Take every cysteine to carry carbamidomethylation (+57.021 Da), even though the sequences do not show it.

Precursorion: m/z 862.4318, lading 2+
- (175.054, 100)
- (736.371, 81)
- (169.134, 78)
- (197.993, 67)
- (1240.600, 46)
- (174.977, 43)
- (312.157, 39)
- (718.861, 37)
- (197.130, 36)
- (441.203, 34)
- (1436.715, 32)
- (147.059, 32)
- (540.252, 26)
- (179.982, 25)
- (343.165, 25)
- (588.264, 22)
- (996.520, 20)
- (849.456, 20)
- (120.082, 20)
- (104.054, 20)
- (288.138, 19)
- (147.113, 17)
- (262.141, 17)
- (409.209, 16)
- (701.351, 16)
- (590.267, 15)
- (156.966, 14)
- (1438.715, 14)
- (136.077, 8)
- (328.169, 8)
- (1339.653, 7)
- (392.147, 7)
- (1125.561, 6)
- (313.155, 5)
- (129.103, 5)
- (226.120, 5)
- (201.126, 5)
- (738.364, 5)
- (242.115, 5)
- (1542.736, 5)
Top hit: [Carbamyl]-MLPVDEFLPVMFDK
Probability correct: 0.99
PTMs: carbamylation on the N-terminus; Molecular formula: C80H122N16O22S2; Calculated mass: 1722.8361 Da; Explained intensity: 77%; Taxon: Homo sapiens; Measured neutral mass: 1722.849 Da; Order not fixed by the main ion series: P9-V10
Labelled peaks: 175.054 b1, 736.371 y6, 169.134 internal PV-CO, 1240.600 y10, 312.157 internal PVD, 718.861 y12++, 197.130 internal PV, 441.203 internal PVDE, 1436.715 y12, 147.059 a1, 540.252 y4, 588.264 internal PVDEF, 996.520 y8, 849.456 y7, 120.082 imm. F, 104.054 imm. M, 288.138 b2, 147.113 y1, 262.141 y2, 409.209 y3, 701.351 internal PVDEFL, 590.267 internal PVMFD, 328.169 internal PVM, 1339.653 y11, 392.147 internal DEF, 1125.561 y9, 129.103 y1-H2O

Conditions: Derived from Homo sapiens. Sample details: material: cell line; strain: TYKNU. Proteolysis: trypsin. Precursors were fragmented using HCD.